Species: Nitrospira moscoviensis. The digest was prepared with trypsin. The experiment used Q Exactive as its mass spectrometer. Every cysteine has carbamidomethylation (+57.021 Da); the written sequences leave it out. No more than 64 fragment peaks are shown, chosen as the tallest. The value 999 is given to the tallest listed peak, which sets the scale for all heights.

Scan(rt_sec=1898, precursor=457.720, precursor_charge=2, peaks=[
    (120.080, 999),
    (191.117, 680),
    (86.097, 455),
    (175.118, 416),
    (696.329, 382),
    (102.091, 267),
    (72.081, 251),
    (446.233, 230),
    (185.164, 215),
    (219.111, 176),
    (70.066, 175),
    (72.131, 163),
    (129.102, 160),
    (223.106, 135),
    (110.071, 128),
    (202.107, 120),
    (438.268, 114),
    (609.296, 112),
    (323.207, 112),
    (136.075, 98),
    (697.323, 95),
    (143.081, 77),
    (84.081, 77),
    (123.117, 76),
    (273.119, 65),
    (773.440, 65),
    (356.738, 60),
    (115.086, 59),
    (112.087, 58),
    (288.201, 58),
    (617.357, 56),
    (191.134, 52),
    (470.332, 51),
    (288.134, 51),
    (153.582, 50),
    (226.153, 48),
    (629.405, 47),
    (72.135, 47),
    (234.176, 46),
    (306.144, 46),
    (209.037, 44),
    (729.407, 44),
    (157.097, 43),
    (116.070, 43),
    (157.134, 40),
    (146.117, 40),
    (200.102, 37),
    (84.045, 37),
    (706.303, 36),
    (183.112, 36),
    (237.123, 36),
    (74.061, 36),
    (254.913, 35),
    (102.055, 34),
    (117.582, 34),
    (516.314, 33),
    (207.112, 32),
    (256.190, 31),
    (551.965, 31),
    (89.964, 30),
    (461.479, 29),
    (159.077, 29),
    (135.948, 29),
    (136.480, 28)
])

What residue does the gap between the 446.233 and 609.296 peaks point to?
The spacing of 163.063 matches tyrosine (Y), whose residue mass is 163.063.

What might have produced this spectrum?
  AFSYGVDR (confident, 99%)

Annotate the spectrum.
175.118 -> y1; 446.233 -> y4; 609.296 -> y5; 696.329 -> y6; 219.111 -> b2; 306.144 -> b3; 273.119 -> y2-17; 288.134 -> b3-18; 191.117 -> a2; 129.102 -> internal GV-28; 157.097 -> internal GV; 72.081 -> Imm-V; 112.087 -> Imm-R-17; 120.080 -> Imm-F; 136.075 -> Imm-Y

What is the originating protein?
Serine hydroxymethyltransferase (glyA, A0A0K2G6K8), residues 145 to 152.

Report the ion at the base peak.
Assignment for m/z 120.080: Imm-F, i.e. the immonium ion of phenylalanine.

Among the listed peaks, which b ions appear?
b2 and b3.

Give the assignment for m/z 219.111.
m/z 219.111 represents b2, namely the first 2 residues (AF), charge 1+.